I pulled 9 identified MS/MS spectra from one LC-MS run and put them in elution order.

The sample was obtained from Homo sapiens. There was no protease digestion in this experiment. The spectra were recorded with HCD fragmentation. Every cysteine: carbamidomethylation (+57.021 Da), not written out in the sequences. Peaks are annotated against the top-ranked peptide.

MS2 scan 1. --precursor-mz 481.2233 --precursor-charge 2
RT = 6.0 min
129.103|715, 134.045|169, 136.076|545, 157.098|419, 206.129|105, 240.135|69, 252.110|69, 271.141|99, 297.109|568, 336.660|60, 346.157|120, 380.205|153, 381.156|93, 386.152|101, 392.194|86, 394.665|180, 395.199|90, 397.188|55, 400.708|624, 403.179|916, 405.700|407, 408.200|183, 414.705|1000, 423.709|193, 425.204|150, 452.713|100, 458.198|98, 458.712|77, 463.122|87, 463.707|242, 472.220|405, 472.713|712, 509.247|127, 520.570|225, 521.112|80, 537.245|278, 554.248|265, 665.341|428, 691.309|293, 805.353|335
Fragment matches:
a2+: 129.103
y1+: 134.045
imm(Y): 136.076
b2+: 157.098
internal NH: 252.110
b3+: 271.141
y2+: 297.109
y5++: 346.157
a4+: 380.205
internal NHE: 381.156
y6-NH3++: 394.665
y6++: 403.179
b7-H2O++: 405.700
b4+: 408.200
b7++: 414.705
y3+: 425.204
y7++: 452.713
precursor-H2O++: 472.220
precursor-NH3++: 472.713
a5+: 509.247
b5+: 537.245
y4+: 554.248
b6+: 665.341
y5+: 691.309
y6+: 805.353
Proposed sequence: GVNHEKYD
ID confidence: secure, 99%
Theoretical neutral mass: 960.4301 Da
Species: Homo sapiens

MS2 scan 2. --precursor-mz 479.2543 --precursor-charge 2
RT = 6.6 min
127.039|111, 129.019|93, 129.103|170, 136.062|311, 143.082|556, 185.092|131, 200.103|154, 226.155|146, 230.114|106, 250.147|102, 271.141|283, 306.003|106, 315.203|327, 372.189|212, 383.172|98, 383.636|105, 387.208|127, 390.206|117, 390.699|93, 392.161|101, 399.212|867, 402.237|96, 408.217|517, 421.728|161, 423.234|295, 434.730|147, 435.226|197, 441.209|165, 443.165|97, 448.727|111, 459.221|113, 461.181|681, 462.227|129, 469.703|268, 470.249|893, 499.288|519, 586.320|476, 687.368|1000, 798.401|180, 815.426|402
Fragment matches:
b2+: 143.082
internal SP: 185.092
internal AQ: 200.103
internal PK: 226.155
internal QT: 230.114
y5++: 250.147
b3+: 271.141
y3+: 315.203
b4+: 372.189
y8-H2O++: 399.212
y4+: 402.237
y8++: 408.217
b9++: 434.730
y9-NH3++: 435.226
b5-H2O+: 441.209
b5+: 459.221
precursor-H2O++: 470.249
y5+: 499.288
y6+: 586.320
y7+: 687.368
y8-NH3+: 798.401
y8+: 815.426
Proposed sequence: AAQTSPSPKA
ID confidence: secure, 99%
Theoretical neutral mass: 956.4927 Da
Species: Homo sapiens

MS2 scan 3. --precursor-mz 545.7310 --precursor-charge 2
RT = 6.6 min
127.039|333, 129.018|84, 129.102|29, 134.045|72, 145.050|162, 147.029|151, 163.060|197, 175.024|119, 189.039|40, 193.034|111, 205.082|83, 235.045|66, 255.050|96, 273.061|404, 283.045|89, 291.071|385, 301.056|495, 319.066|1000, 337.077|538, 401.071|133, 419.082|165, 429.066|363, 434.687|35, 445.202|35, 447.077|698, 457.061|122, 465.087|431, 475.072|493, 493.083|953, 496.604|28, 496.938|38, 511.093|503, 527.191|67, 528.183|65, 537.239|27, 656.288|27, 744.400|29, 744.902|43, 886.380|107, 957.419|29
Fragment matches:
y1+: 134.045
y2+: 205.082
b8-H2O++: 434.687
b6+: 656.288
b8+: 886.380
b9+: 957.419
Proposed sequence: KDPADETEAD
ID confidence: probable, 90%
Theoretical neutral mass: 1089.4462 Da
Species: Homo sapiens

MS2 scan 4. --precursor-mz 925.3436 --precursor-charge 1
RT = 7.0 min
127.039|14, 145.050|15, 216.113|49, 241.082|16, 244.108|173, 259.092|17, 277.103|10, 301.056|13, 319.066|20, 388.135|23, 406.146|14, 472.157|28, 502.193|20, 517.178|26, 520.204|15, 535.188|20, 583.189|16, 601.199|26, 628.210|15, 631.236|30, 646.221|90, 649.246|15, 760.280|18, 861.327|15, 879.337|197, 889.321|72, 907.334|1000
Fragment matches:
y2-H2O+: 259.092
y2+: 277.103
y3-H2O+: 388.135
y3+: 406.146
b5-H2O+: 502.193
y4-H2O+: 517.178
b5+: 520.204
y4+: 535.188
b6-H2O+: 631.236
y5-H2O+: 646.221
b6+: 649.246
b7-H2O+: 760.280
precursor-H2O+: 907.334
Proposed sequence: FGGEEEEE
ID confidence: probable, 90%
Theoretical neutral mass: 924.3349 Da
Species: Homo sapiens

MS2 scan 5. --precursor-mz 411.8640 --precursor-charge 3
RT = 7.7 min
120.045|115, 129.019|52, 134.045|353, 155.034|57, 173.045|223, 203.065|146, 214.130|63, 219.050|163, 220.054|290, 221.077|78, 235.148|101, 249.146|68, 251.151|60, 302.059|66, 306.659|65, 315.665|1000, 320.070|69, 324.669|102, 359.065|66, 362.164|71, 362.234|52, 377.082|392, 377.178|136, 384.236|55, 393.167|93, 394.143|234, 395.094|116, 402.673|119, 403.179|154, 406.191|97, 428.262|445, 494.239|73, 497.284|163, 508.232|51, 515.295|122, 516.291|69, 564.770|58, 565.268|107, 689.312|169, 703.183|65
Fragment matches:
y2-NH3+: 203.065
b2+: 251.151
y6-NH3++: 362.164
precursor-NH3+++: 406.191
b4+: 494.239
b9++: 564.770
Proposed sequence: LHQDVHHFNS
ID confidence: probable, 90%
Theoretical neutral mass: 1232.5687 Da
Species: Homo sapiens

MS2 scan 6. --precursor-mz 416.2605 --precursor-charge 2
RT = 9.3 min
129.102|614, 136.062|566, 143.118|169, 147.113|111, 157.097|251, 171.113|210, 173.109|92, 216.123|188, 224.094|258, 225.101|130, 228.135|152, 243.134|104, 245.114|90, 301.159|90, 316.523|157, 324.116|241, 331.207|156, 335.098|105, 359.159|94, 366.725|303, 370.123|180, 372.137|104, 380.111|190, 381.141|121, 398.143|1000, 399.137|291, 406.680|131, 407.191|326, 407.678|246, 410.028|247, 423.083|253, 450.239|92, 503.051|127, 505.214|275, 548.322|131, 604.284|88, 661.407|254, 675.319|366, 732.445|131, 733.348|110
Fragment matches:
y1-H2O+: 129.102
a2+: 143.118
y1+: 147.113
b2+: 171.113
y6++: 331.207
y7++: 366.725
y5+: 548.322
y6+: 661.407
y7+: 732.445
Proposed sequence: VAIKAMAK
ID confidence: secure, 99%
Theoretical neutral mass: 830.5048 Da

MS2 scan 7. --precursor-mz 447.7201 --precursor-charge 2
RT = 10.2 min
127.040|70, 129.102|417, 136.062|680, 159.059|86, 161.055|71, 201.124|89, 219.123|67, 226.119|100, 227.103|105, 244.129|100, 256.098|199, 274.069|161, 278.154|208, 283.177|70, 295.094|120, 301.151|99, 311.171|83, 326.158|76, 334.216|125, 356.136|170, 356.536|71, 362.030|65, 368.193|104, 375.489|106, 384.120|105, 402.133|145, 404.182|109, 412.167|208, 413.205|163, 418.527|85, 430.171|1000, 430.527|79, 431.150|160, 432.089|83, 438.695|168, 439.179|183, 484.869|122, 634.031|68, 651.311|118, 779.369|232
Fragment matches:
y2-H2O+: 226.119
y2-NH3+: 227.103
y2+: 244.129
a4+: 283.177
b4+: 311.171
b5+: 368.193
b8+: 651.311
b9+: 779.369
Proposed sequence: PGGVGPGEQP
ID confidence: probable, 90%
Theoretical neutral mass: 893.4243 Da
Species: Homo sapiens

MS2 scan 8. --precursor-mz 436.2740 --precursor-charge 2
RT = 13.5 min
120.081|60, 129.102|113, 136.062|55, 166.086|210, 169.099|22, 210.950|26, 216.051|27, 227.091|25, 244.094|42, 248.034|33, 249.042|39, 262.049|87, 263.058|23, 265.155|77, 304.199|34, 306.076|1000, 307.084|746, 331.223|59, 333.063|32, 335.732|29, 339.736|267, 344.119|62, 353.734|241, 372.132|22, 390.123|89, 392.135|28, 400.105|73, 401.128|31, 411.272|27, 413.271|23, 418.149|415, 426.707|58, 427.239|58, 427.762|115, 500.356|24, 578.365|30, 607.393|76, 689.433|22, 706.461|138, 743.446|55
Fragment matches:
imm(F): 120.081
y1+: 166.086
b2-NH3+: 169.099
y2+: 265.155
b6++: 304.199
b7++: 353.734
b4+: 411.272
precursor-NH3++: 427.762
b6+: 607.393
b7-NH3+: 689.433
b7+: 706.461
y7+: 743.446
Proposed sequence: KGPKPVVF
ID confidence: secure, 98%
Theoretical neutral mass: 870.5327 Da
Species: Homo sapiens

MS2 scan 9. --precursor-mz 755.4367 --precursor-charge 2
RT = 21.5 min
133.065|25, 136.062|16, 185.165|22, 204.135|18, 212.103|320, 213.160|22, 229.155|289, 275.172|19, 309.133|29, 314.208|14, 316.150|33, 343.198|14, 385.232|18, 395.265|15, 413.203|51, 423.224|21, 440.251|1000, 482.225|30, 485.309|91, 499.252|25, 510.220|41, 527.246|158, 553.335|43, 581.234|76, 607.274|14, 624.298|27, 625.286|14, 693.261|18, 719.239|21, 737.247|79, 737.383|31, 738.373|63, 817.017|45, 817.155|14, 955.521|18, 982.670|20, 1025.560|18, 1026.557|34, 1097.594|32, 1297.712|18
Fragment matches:
a2+: 185.165
y2+: 204.135
b2+: 213.160
y3+: 275.172
b3+: 314.208
b4-H2O+: 395.265
y5+: 485.309
y9+: 955.521
b10+: 1025.560
y10+: 1026.557
y11+: 1097.594
y13+: 1297.712
Proposed sequence: VLTVAAENQVPLAKG
ID confidence: probable, 90%
Theoretical neutral mass: 1508.8562 Da
Species: Homo sapiens